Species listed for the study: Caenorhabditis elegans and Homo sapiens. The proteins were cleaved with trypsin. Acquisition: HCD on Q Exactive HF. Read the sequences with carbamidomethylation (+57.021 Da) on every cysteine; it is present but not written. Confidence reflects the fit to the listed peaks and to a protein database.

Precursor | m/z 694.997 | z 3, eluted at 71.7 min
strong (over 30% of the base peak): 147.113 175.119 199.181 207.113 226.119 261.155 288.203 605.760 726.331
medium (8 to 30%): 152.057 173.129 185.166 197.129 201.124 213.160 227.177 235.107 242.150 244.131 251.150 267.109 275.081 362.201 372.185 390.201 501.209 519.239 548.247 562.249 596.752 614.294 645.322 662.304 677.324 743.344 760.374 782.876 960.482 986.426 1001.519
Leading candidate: SFEHLEQDHSIQIEENK - confident, 99%
Mods: none; Chemical formula: C89H135N25O33; Bonds covered: 13 of 16; From protein: GPI transamidase component PIG-S (pigs-1, Q22496); Protein's organism: Caenorhabditis elegans; Residues whose order the peaks leave open: S1-F2, E3-H4, Q7-D8
Assignments: {"y1+": 147.113, "y2+": 261.155, "y3+": 390.201, "y4+": 519.239, "y6+": 760.374, "b2+": 235.107, "b4+": 501.209, "b5+": 614.294, "b6+": 743.344, "b8+": 986.426, "b9++": 562.249, "b10++": 605.760, "b11++": 662.304, "b12++": 726.331, "b13++": 782.876, "y2-NH3+": 244.131, "y3-H2O+": 372.185, "b10-H2O++": 596.752, "a2+": 207.113, "SI-CO internal": 173.129, "SI internal": 201.124, "IQ internal": 242.150, "HL internal": 251.150, "EH internal": 267.109}